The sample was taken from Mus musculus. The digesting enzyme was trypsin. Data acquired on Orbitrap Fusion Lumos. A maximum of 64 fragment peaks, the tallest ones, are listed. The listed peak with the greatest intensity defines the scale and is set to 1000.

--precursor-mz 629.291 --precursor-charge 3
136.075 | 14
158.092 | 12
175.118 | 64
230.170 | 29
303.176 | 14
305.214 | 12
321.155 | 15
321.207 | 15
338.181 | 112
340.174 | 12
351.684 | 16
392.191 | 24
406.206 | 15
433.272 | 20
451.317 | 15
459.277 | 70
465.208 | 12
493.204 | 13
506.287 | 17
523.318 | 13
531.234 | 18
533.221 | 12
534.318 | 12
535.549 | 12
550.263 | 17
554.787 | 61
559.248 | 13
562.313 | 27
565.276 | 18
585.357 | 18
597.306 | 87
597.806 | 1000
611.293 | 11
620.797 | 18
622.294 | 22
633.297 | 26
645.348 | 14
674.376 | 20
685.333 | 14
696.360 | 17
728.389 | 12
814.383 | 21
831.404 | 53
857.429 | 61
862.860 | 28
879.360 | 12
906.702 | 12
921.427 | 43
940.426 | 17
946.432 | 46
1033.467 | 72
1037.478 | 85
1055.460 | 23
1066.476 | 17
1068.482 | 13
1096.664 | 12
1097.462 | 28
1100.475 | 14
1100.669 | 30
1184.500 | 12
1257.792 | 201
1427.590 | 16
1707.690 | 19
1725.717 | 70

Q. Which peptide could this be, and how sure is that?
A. [+304.2071]-SNW[+3.9949]EDDEQDRQR (fairly high)

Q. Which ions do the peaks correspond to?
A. 158.092 y1-17, 175.118 y1, 303.176 y2, 305.214 tag ion, 351.684 y5^2, 459.277 y3, 465.208 y7-17^2, 506.287 b2, 531.234 y8^2, 685.333 y5-17, 696.360 b3, 814.383 y6-17, 831.404 y6, 940.426 b5, 946.432 y7, 1055.460 b6, 1184.500 b7, 1427.590 b9

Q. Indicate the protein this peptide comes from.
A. DnaJ homolog subfamily B member 6 (Dnajb6, O54946), residues 315 to 326.

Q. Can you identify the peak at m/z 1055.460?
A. The peak at m/z 1055.460 is assigned to b6, which represents the first 6 residues (SNWEDD), charge 1+.